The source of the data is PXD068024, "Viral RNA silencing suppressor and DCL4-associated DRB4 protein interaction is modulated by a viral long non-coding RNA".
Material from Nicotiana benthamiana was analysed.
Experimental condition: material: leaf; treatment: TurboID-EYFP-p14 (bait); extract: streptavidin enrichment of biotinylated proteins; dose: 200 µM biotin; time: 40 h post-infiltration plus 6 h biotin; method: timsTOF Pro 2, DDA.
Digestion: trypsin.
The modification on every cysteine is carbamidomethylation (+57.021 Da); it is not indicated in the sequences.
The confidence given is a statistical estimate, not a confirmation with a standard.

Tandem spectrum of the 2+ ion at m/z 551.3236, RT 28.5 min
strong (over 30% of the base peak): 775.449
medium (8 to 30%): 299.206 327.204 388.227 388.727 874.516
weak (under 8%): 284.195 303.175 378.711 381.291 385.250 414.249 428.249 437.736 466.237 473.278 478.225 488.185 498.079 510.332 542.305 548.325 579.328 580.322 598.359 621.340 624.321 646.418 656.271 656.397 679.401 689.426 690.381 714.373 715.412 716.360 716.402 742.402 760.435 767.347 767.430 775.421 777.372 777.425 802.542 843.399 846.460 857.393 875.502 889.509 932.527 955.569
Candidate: GGIVPVIYQR
Confidence in the match: low
Runners-up: GGIVPVLYQR [low]
Precursor neutral mass: 1100.633 Da
Fragment annotation for the leading candidate: {"y2": 303.18, "y3": 466.24, "y4": 579.33, "y6": 775.45, "y6²⁺": 388.23, "y7": 874.52, "b4": 327.20, "a4": 299.21, "internal PVIY": 473.28}